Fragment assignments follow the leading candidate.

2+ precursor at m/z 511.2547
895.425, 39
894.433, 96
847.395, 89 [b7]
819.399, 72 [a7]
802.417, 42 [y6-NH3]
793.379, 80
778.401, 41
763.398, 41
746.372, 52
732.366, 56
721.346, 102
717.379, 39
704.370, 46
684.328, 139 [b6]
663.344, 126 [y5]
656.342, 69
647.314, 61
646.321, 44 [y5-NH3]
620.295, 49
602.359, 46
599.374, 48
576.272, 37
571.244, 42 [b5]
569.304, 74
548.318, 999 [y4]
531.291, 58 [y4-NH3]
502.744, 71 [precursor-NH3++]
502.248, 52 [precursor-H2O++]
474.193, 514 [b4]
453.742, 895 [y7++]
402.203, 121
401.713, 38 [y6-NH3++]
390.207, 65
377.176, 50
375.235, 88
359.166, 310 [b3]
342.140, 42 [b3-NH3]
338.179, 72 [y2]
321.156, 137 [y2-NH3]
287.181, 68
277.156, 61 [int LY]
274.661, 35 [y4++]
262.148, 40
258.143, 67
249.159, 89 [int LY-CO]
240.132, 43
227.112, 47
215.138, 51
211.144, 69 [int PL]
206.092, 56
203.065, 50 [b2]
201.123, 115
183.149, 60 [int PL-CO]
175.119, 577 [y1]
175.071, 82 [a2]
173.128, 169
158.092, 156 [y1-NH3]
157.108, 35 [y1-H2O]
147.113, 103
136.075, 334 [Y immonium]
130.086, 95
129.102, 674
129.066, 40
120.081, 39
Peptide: DSRDPLYR
Probability correct: 99%
Modifications: none | Calculated mass: 1020.4989 Da | Share of listed intensity explained: 65% | Organism: Mus musculus | Neutral mass: 1020.495 Da | Order taken from the database: none

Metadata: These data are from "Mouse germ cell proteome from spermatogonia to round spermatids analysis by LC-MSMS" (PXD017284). Taxonomy: Mus musculus. The sample: material: male germ cells; time: round spermatids; fraction: fraction 1. The digestion used trypsin. The fragmentation method was HCD, and the measurements were made on Q Exactive HF.